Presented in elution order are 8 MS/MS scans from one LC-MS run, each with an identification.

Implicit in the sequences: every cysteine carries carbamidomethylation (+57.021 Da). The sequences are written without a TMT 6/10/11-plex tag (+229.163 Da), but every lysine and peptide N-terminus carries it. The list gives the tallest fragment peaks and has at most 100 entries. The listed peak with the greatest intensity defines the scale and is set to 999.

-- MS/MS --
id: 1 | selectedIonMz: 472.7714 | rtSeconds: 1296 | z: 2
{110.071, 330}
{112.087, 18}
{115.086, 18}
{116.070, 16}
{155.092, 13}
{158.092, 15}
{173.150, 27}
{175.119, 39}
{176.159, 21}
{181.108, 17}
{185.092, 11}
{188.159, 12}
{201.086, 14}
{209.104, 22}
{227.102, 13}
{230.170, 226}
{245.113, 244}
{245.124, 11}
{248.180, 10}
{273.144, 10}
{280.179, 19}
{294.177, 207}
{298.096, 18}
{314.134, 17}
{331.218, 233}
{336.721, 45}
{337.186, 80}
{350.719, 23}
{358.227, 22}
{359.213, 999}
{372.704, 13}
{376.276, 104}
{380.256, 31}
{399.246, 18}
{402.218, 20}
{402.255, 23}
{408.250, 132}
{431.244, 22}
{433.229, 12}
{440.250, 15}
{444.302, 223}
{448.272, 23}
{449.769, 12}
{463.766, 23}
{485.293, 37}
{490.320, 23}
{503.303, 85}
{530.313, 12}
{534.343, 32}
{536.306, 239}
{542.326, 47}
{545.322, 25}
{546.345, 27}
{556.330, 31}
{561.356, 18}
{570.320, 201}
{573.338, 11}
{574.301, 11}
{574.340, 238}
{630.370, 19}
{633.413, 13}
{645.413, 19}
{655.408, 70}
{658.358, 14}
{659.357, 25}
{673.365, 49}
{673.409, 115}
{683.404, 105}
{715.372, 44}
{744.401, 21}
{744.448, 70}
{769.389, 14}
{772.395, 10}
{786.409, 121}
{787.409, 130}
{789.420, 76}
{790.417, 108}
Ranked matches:
* GGSRLPE	95%
Peak annotations: {"112.087": "immonium R-NH3", "227.102": "y2-H2O", "230.170": "intact tag", "245.113": "y2", "294.177": "b4++", "350.719": "b5++", "399.246": "b6++", "431.244": "b3", "463.766": "precursor-H2O++", "570.320": "b4-NH3", "658.358": "y6", "683.404": "b5-NH3"}
Further peaks fit a co-eluting peptide: TATAVAHCK/3 at m/z 472.94, with y1 376.276, b2 402.255, b3 503.303, y2 536.306, b4 574.340, y3 673.365, b5 673.409, y4 744.401, b6 744.448

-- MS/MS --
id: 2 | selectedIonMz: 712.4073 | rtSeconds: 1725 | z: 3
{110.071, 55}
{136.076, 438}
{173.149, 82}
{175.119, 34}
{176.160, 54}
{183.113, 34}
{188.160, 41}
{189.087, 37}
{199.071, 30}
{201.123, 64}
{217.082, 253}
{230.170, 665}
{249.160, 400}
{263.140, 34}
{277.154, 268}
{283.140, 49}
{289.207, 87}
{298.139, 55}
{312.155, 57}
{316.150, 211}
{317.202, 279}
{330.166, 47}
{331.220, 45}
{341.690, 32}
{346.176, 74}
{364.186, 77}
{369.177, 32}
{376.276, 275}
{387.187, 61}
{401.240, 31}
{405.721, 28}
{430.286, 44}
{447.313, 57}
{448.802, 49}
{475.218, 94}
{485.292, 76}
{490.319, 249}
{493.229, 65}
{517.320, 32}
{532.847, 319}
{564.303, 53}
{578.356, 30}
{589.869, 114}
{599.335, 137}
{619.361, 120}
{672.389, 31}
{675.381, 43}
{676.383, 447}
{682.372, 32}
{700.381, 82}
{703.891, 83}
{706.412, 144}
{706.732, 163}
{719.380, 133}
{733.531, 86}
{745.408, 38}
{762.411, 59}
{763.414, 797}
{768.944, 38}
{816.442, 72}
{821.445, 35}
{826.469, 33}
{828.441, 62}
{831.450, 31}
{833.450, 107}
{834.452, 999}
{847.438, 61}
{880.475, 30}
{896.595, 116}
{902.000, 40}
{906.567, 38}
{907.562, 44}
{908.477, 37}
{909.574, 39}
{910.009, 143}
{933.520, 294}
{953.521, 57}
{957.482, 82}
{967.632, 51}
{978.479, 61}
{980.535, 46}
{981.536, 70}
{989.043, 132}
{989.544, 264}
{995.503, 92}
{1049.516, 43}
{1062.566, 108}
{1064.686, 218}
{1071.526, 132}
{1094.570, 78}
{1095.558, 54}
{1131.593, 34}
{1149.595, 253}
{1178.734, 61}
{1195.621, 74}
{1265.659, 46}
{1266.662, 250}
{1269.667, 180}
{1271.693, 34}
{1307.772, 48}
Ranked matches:
* SPANTQENPAYKK	99%
Peak annotations: {"136.076": "immonium Y", "230.170": "intact tag", "283.140": "internal-PAN", "289.207": "a1", "317.202": "b1", "376.276": "y1", "448.802": "y3++", "485.292": "b3", "532.847": "y5++", "589.869": "y6++", "599.335": "b4", "672.389": "a5", "682.372": "b5-H2O", "700.381": "b5", "706.732": "precursor-NH3+++", "733.531": "y2", "768.944": "y9++", "828.441": "b6", "880.475": "b12++", "896.595": "y3", "910.009": "y12++", "957.482": "b7", "967.632": "y4", "1064.686": "y5", "1071.526": "b8", "1178.734": "y6", "1307.772": "y7"}

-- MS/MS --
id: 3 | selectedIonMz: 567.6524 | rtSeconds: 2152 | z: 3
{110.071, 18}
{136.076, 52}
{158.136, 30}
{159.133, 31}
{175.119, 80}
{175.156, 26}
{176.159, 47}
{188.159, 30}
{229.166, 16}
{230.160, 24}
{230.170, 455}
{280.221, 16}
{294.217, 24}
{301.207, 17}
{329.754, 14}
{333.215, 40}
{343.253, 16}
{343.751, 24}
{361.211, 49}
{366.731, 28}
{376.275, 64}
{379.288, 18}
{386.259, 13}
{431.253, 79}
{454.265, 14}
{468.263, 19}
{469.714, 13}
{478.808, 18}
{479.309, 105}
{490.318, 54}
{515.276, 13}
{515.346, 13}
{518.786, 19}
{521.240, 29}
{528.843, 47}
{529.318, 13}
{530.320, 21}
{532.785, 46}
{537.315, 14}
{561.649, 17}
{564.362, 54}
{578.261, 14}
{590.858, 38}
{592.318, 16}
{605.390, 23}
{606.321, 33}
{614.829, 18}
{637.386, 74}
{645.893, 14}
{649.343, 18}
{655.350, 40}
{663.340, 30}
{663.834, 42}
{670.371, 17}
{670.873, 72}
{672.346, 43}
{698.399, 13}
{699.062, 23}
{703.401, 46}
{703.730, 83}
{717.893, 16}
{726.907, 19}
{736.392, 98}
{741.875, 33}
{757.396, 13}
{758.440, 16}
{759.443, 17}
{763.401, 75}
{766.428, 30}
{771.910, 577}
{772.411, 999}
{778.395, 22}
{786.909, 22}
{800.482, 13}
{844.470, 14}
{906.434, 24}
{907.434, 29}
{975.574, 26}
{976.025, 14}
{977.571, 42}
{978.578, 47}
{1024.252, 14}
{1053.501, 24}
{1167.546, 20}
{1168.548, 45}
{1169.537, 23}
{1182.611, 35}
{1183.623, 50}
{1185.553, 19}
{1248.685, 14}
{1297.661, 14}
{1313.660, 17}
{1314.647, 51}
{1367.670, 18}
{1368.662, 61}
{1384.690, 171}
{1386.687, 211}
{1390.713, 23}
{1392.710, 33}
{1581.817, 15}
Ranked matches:
* MCGKEFNK	90%
Peak annotations: {"230.170": "intact tag", "333.215": "a1", "361.211": "b1", "376.275": "y1", "468.263": "b4++", "490.318": "y2", "521.240": "b2", "532.785": "b5++", "561.649": "precursor-H2O+++", "578.261": "b3", "590.858": "y6++", "606.321": "b6++", "637.386": "y3", "663.340": "b7++", "670.873": "y7++", "766.428": "y4"}

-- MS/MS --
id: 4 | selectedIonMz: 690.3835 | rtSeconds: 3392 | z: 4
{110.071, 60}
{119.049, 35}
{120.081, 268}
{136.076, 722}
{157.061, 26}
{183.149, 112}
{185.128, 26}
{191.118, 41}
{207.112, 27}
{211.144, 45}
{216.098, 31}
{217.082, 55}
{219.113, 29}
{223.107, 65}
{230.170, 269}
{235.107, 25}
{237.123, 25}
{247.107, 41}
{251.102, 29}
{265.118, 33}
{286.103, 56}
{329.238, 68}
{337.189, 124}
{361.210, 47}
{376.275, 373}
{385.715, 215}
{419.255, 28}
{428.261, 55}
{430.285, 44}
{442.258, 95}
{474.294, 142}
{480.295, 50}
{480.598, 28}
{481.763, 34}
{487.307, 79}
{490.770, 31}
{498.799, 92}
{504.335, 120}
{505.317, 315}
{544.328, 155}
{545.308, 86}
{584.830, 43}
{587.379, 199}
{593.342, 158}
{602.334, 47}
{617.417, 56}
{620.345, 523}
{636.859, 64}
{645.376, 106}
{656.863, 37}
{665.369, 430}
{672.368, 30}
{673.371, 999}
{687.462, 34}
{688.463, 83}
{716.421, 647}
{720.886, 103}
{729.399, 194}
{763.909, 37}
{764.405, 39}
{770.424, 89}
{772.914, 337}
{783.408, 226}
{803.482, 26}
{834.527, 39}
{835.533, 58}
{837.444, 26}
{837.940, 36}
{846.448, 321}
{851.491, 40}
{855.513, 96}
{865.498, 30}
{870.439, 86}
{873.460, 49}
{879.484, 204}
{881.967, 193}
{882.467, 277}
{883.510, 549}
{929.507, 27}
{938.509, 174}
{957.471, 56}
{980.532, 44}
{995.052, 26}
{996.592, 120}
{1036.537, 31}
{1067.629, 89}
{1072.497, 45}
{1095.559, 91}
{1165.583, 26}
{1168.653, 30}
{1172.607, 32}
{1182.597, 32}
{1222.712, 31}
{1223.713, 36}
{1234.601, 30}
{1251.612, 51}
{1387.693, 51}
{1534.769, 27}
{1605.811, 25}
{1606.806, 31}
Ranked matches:
* VTNEPILAFSQGSPERDALQK	99%
Peak annotations: {"120.081": "immonium F", "183.149": "internal-PI-CO", "185.128": "internal-LA", "191.118": "internal-AF-CO", "207.112": "internal-FS-CO", "211.144": "internal-PI", "216.098": "internal-TN", "219.113": "internal-AF", "230.170": "intact tag", "235.107": "internal-FS", "329.238": "b1", "376.275": "y1", "430.285": "b2", "480.295": "y6++", "487.307": "y2-NH3", "504.335": "y2", "544.328": "b3", "584.830": "y8-NH3++", "593.342": "y8++", "617.417": "y3", "636.859": "y9++", "645.376": "a4", "665.369": "y10++", "673.371": "b4", "720.886": "y11-NH3++", "729.399": "y11++", "763.909": "y12-H2O++", "764.405": "y12-NH3++", "770.424": "b5", "772.914": "y12++", "803.482": "y5", "837.444": "y13-H2O++", "837.940": "y13-NH3++", "846.448": "y13++", "855.513": "a6", "865.498": "b6-H2O", "873.460": "y14-NH3++", "881.967": "y14++", "882.467": "y14++ 13C", "883.510": "b6", "929.507": "y15-H2O++", "938.509": "y15++", "995.052": "y16++", "996.592": "b7", "1067.629": "b8", "1168.653": "y8-NH3"}

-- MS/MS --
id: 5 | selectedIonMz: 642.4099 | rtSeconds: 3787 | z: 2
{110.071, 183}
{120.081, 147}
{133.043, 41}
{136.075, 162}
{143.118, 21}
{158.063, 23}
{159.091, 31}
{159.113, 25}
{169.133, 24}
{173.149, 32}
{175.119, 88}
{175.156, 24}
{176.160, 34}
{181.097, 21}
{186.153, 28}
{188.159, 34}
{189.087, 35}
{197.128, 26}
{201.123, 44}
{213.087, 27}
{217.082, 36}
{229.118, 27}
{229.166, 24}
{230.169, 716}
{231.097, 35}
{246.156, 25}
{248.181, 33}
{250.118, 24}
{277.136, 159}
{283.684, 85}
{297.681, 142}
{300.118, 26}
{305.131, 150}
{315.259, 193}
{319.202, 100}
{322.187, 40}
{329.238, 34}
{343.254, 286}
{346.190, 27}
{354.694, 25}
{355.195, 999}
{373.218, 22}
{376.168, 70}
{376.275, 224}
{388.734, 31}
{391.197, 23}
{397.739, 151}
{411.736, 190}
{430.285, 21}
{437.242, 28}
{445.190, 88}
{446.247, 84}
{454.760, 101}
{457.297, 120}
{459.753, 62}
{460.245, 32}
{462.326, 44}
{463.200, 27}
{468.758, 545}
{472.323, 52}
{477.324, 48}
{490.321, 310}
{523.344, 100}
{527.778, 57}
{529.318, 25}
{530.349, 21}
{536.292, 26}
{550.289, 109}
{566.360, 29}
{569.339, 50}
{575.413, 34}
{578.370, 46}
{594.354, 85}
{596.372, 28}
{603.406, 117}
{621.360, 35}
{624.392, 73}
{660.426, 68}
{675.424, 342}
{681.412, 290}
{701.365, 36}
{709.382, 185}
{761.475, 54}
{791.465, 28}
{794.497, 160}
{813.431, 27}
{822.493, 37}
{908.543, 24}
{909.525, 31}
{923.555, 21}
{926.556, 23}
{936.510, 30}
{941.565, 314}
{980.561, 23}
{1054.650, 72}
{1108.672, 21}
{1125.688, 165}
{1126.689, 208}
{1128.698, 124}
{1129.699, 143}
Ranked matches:
* IFIGTFK	99%
Peak annotations: {"120.081": "immonium F", "230.169": "intact tag", "315.259": "a1", "343.254": "b1", "376.275": "y1", "462.326": "a2", "490.321": "b2", "523.344": "y2", "575.413": "a3", "603.406": "b3", "624.392": "y3", "660.426": "b4", "681.412": "y4", "761.475": "b5", "794.497": "y5", "908.543": "b6", "923.555": "y6-H2O", "941.565": "y6"}

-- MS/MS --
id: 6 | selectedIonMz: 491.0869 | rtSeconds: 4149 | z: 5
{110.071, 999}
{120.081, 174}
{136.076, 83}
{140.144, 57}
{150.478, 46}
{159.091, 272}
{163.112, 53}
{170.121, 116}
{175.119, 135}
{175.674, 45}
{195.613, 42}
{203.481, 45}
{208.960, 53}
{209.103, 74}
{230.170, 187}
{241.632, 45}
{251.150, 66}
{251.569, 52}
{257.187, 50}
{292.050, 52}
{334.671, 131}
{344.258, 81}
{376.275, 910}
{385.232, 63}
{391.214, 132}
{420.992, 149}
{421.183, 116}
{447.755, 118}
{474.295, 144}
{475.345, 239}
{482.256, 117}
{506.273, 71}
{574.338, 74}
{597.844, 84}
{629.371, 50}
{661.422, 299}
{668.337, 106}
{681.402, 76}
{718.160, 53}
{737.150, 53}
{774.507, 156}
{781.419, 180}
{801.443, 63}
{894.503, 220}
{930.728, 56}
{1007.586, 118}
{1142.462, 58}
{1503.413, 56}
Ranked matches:
* HDWLILHIPDAHLWVK	99%
Peak annotations: {"110.071": "immonium H", "159.091": "immonium W", "209.103": "internal-AH", "230.170": "intact tag", "241.632": "b2++", "251.150": "internal-LH", "334.671": "b3++", "376.275": "y1", "391.214": "b4++", "421.183": "internal-PDAH", "447.755": "b5++", "475.345": "y2", "482.256": "b2", "597.844": "y8++", "629.371": "b8++", "661.422": "y3", "668.337": "b3", "774.507": "y4", "781.419": "b4", "894.503": "b5", "1007.586": "b6"}

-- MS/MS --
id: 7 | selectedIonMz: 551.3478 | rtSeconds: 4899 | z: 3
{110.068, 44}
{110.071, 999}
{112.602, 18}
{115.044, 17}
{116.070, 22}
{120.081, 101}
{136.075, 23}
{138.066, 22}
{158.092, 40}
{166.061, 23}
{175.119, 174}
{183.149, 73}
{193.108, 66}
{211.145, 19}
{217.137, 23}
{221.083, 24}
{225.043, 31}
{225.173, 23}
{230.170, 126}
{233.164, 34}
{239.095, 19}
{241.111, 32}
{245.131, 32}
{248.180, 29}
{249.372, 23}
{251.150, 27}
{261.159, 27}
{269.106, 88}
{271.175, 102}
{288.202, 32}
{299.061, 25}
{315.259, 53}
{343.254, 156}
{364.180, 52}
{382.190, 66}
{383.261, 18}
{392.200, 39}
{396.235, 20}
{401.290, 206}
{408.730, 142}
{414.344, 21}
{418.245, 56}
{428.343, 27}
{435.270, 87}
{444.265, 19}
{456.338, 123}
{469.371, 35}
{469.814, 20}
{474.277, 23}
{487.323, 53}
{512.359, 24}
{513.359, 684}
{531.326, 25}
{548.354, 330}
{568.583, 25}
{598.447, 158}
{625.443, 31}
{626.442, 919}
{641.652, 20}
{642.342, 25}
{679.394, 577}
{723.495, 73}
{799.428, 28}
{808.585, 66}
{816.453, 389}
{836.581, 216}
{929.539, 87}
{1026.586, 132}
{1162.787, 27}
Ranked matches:
* LIGLPIHMLFLR	99%
Peak annotations: {"110.071": "immonium H", "120.081": "immonium F", "158.092": "y1-NH3", "175.119": "y1", "183.149": "internal-LP-CO", "211.145": "internal-LP", "217.137": "internal-ML-CO", "230.170": "intact tag", "233.164": "internal-LF-CO", "241.111": "internal-HM-CO", "245.131": "internal-ML", "251.150": "internal-IH", "261.159": "internal-LF", "269.106": "internal-HM", "271.175": "y2-NH3", "288.202": "y2", "315.259": "a1", "343.254": "b1", "382.190": "internal-IHM", "392.200": "internal-MLF", "408.730": "y6++", "418.245": "y3-NH3", "428.343": "a2", "435.270": "y3", "456.338": "b2", "487.323": "b7++", "513.359": "b3", "531.326": "y4-NH3", "548.354": "y4", "598.447": "a4", "626.442": "b4", "679.394": "y5", "723.495": "b5", "799.428": "y6-NH3", "808.585": "a6", "816.453": "y6", "836.581": "b6", "929.539": "y7", "1026.586": "y8"}

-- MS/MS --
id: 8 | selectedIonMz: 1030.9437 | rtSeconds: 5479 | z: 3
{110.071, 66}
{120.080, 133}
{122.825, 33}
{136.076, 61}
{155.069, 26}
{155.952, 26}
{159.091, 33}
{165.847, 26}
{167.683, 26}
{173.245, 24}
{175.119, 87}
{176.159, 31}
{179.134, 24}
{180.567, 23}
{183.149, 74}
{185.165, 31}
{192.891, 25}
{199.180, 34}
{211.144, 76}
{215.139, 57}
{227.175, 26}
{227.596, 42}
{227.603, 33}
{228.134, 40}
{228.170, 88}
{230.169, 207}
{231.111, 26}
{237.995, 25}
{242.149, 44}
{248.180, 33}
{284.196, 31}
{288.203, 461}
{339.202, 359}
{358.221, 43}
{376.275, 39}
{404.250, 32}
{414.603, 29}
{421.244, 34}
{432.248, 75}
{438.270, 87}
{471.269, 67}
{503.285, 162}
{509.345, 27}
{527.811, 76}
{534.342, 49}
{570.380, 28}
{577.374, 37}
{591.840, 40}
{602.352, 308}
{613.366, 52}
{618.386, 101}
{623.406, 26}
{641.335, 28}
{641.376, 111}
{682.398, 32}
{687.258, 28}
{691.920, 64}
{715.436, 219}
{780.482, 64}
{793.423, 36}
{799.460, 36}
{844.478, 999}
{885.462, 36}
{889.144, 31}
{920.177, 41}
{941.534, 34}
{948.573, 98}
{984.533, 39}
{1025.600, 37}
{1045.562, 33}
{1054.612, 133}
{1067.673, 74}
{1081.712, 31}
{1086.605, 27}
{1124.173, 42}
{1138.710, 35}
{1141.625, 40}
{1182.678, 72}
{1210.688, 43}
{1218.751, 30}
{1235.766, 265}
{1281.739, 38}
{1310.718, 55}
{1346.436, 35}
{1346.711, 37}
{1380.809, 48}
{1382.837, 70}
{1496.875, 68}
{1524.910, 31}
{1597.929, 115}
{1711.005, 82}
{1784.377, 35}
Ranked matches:
* AMAVLEPLQVVITNFPAPKPLDIR	99%
Peak annotations: {"120.080": "immonium F", "175.119": "y1", "183.149": "internal-PL-CO", "211.144": "internal-PL", "215.139": "internal-IT", "228.134": "internal-QV", "230.169": "intact tag", "242.149": "internal-LQ", "284.196": "internal-AVL", "288.203": "y2", "339.202": "internal-PLQ", "404.250": "a2", "432.248": "b2", "438.270": "internal-PLQV", "503.285": "b3", "534.342": "y7++", "602.352": "b4", "613.366": "y5", "618.386": "y9++", "623.406": "internal-PAPK", "691.920": "y10++", "715.436": "b5", "780.482": "internal-PKPLD", "799.460": "y12++", "844.478": "b6", "941.534": "b7", "1054.612": "b8", "1067.673": "y7", "1124.173": "y18++", "1138.710": "y8", "1182.678": "b9", "1235.766": "y9", "1281.739": "b10", "1380.809": "b11", "1382.837": "y10", "1496.875": "y11", "1597.929": "y12", "1711.005": "y13"}

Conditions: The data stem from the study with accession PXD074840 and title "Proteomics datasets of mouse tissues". Species: Mus musculus. Sample details: strain: C57BL/6N; sex: male and female mixed in TMT set. The proteins were cleaved with trypsin. Spectra were acquired by HCD fragmentation; the instrument was Orbitrap Exploris 240.